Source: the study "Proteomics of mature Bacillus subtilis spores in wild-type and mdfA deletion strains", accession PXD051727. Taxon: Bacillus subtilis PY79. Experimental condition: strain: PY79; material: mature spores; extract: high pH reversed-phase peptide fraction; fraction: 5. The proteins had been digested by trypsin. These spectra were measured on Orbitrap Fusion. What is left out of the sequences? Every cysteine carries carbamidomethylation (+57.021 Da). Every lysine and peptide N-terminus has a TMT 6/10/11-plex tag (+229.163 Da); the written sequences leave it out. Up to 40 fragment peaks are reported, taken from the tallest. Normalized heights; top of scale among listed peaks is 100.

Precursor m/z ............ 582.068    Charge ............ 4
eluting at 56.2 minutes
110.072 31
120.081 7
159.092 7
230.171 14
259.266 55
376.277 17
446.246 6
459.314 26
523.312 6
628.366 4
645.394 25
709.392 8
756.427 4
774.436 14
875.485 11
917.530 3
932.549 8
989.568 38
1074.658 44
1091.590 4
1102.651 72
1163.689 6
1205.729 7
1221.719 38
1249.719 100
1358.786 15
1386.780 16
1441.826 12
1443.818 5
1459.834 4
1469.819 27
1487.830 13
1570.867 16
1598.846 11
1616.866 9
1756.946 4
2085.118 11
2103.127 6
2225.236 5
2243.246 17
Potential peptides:
  TDKEGIFHTEWM[+15.9949]K: secure
Molecular formula: C97[13C]12H168N21[15N]3O29S
Explained intensity: 77%
Measured neutral mass: 2324.243 Da
Fragment ions: 110.072 (imm H) | 120.081 (imm F) | 159.092 (imm W) | 230.171 (cleaved tag) | 376.277 (y1) | 446.246 (b2) | 459.314 (y2-64) | 523.312 (y2) | 645.394 (y3-64) | 709.392 (y3) | 774.436 (y4-64) | 875.485 (y5-64) | 932.549 (b4) | 989.568 (b5) | 1074.658 (a6) | 1102.651 (b6) | 1221.719 (a7) | 1249.719 (b7) | 1358.786 (a8) | 1386.780 (b8) | 1459.834 (a9) | 1469.819 (b9-18) | 1487.830 (b9) | 1616.866 (b10)